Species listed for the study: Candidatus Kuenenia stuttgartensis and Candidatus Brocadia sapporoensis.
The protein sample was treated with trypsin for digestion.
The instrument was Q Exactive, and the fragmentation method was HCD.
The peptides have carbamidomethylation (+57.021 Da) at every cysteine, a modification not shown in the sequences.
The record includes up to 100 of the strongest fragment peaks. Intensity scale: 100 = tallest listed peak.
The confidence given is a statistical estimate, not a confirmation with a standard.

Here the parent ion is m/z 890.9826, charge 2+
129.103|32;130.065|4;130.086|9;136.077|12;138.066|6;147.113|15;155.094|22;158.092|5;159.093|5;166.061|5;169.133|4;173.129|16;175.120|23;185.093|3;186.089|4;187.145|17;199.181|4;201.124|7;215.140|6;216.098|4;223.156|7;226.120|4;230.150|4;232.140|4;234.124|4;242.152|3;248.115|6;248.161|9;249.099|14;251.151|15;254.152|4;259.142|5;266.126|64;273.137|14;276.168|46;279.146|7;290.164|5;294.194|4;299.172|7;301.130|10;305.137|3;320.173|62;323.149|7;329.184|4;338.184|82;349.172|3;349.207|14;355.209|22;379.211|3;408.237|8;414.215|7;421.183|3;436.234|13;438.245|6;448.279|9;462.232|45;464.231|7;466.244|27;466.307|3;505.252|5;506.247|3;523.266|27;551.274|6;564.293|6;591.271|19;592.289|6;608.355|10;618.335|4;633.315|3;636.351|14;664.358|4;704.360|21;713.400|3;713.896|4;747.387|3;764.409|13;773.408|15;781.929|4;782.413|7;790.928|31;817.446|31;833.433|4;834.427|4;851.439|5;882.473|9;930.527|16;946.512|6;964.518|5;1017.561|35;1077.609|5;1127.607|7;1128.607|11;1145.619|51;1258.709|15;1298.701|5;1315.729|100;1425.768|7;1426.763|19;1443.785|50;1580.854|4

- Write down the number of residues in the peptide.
  Length: 16 residues.

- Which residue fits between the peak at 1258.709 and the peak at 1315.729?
  The peaks are 57.020 apart, matching glycine (G) with residue mass 57.021.

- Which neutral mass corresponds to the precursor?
  The calculation (m/z − 1.00728) × 2 returns 1779.951 Da.

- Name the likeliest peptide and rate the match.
  SIHQGIQSIIIEGETR
Estimated confidence: confident, 99%

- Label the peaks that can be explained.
  158.092: y1-17
173.129: a2
175.120: y1
186.089: int(QG)
201.124: b2
216.098: int(QS)
223.156: int(IH-28)
242.152: int(IQ)
251.151: int(IH)
259.142: y2-17
266.126: int(HQ)
276.168: y2
299.172: int(QGI)
320.173: b3-18
323.149: int(HQG)
329.184: int(IQS)
338.184: b3
379.211: int(IHQ)
436.234: int(IHQG)
438.245: a4
462.232: y4
466.244: b4
505.252: b5-18
523.266: b5
591.271: y5
608.355: a6
618.335: b6-18
636.351: b6
704.360: y6
747.387: b7-17
764.409: b7
781.929: y14-18(2+)
782.413: y14-17(2+)
790.928: y14(2+)
817.446: y7
833.433: b8-18
851.439: b8
882.473: precursor-17(2+)
930.527: y8
946.512: b9-18
964.518: b9
1017.561: y9
1077.609: b10
1127.607: y10-18
1145.619: y10
1258.709: y11
1298.701: y12-17
1315.729: y12
1425.768: y13-18
1426.763: y13-17
1443.785: y13
1580.854: y14
Looks chimeric with: NWLHLQDGSGSQDKNNTDLVVTTK [z=3] - y1 147.113, y2 248.161, b2 301.130, y3 349.207, b3 414.215, y4 448.279, b4 551.274, b5 664.358